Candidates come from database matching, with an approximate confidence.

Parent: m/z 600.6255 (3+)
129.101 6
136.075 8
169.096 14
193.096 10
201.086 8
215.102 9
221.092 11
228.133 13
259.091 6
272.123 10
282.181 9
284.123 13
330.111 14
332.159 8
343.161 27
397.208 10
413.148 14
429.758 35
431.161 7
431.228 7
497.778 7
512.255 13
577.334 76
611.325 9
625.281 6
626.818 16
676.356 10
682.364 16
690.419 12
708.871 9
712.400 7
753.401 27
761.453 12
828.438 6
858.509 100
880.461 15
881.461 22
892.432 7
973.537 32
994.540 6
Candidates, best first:
1. EAM[+15.9949]TVEELQAAVHEAR, probability 0.99
Modifications: oxidation on M3
Calculated mass: 1798.8520 Da
Share of listed intensity explained: 26%
Bonds covered: 9 of 15
Organism: Toxoplasma gondii
Order not shown by the fragments: E1-A2, M3-T4, H13-R16
Fragment matches: 512.26 -> y4+, 611.33 -> y5+, 682.36 -> y6+, 753.40 -> y7+, 881.46 -> y8+, 994.54 -> y9+, 497.78 -> y9++, 626.82 -> y11++, 676.36 -> y12++, 201.09 -> b2+, 284.12 -> b3-CH4SO+, 330.11 -> b3-H2O+, 431.16 -> b4-H2O+

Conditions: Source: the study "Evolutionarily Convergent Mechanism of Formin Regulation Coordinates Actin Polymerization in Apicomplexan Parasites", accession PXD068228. Sampled organism(s): Toxoplasma gondii ME49. Conditions of this sample: strain: ME49; extract: in-gel tryptic digest. Digestion of the proteins employed trypsin. Instrument used: Orbitrap Eclipse.